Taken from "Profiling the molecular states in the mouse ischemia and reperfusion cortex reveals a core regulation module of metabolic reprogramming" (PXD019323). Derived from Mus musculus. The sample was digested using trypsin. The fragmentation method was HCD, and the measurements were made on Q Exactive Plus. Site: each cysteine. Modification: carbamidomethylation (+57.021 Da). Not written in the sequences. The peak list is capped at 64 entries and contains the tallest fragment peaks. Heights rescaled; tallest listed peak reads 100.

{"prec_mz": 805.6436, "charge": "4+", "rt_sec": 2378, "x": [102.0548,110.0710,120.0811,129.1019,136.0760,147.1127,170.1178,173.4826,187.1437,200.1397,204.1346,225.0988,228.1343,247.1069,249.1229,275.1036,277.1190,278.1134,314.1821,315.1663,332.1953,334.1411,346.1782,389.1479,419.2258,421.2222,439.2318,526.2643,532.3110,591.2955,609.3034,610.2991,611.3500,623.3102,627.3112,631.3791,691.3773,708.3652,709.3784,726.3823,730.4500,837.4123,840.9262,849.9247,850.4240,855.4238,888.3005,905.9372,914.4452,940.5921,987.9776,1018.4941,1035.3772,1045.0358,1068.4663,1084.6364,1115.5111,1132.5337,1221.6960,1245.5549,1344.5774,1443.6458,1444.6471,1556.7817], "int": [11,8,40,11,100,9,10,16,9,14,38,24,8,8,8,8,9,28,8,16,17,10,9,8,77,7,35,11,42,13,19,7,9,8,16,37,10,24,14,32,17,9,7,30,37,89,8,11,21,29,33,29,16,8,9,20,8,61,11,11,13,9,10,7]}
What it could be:
* SHK[+86.0368]STVEYNIFEGMECHGSPLVVISQGK	90%
Modifications: hydroxyisobutyrylation on K3 | Chemical formula: C140H219N37O46S2 | Calculated mass: 3218.5376 Da | Share of listed intensity explained: 87% | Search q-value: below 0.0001 | Protein match: Dihydropyrimidinase-related protein 1 (Crmp1, P97427) | Residues: 424-451 | Measured neutral mass: 3218.545 Da | Order not fixed by the main ion series: S1-H2, G13-E15, G18-S19, P20-L21
Fragment annotation:
- y(1), 147.1127
- y(2), 204.1346
- y(3), 332.1953
- y(4), 419.2258
- y(5), 532.3110
- y(6), 631.3791
- y(7), 730.4500
- y(9), 940.5921
- y(11), 1084.6364
- y(12), 1221.6960
- y(12)++, 611.3500
- y(13)++, 691.3773
- y(16)++, 849.9247
- y(17)++, 914.4452
- y(18)++, 987.9776
- b(2), 225.0988
- b(3), 439.2318
- b(4), 526.2643
- b(5), 627.3112
- b(6), 726.3823
- b(7), 855.4238
- b(8), 1018.4941
- b(9), 1132.5337
- b(10)++, 623.3102
- b(17)++, 1068.4663
- b(21)++, 1245.5549
- y(1)-H2O, 129.1019
- y(3)-H2O, 314.1821
- y(3)-NH3, 315.1663
- y(16)-H2O++, 840.9262
- y(17)-NH3++, 905.9372
- b(3)-H2O, 421.2222
- b(5)-H2O, 609.3034
- b(6)-H2O, 708.3652
- b(7)-H2O, 837.4123
- b(9)-NH3, 1115.5111
- internal-NI-CO, 200.1397
- internal-NI, 228.1343
- internal-FE-CO, 249.1229
- internal-FE, 277.1190
- internal-YN, 278.1134
- internal-FEG, 334.1411
- immonium E, 102.0548
- immonium H, 110.0710
- immonium F, 120.0811
- immonium Y, 136.0760
- y(16)++ 13C, 850.4240